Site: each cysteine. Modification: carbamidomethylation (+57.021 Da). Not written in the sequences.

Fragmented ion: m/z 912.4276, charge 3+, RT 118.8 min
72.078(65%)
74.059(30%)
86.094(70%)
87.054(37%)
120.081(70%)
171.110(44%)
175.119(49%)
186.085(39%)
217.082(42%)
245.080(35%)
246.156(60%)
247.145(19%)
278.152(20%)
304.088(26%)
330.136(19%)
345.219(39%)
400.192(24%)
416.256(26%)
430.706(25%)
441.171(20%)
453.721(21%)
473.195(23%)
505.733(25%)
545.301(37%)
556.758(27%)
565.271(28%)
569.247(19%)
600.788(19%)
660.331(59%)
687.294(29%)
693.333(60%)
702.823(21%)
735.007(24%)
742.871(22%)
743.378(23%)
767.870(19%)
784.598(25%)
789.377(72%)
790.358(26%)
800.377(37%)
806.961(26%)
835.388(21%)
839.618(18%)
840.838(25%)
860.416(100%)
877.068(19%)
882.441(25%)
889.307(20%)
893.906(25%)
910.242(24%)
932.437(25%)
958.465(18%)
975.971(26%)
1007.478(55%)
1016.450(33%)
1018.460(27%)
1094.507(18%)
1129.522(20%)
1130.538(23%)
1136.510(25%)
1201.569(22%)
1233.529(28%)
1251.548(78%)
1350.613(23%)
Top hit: TDLNDQLDTLANAVDEFAEDEAVAR
Certainty: 99%
Also possible: -
Mods: none
Calculated mass: 2734.2570 Da
Intensity explained: 56%
Cleavages seen: 17 of 24
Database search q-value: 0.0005
Order taken from the database: T1-D2, L3-Q6, D8-T9, A11-A13
Matched peaks:
* 72.078 = immonium V
* 74.059 = a1
* 86.094 = immonium L/I
* 87.054 = immonium N
* 120.081 = immonium F
* 175.119 = y1
* 186.085 = internal-AN
* 217.082 = b2
* 246.156 = y2
* 345.219 = y3
* 416.256 = y4
* 430.706 = y8++
* 545.301 = y5
* 660.331 = y6
* 687.294 = b6
* 702.823 = y13-NH3++
* 789.377 = y7
* 800.377 = b7
* 860.416 = y8
* 1007.478 = y9
* 1016.450 = b9
* 1129.522 = b10
* 1136.510 = y10
* 1233.529 = y11-H2O
* 1251.548 = y11
* 1350.613 = y12

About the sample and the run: Organism of origin: Haloferax mediterranei ATCC 33500. Sample details: strain: R-4 (ATCC 33500); material: membrane fraction (detergent micelles); genotype: wild type; treatment: anaerobic with 50 mM nitrate (denitrifying); time: 6 days anaerobic incubation; medium: 20% salt water with 0.5% yeast extract; extract: Triton X-100 solubilised membrane proteins; method: reversed-phase peptide LC, positive ESI QTOF, Auto MS/MS. The protease used was trypsin. Fragmentation used: CID.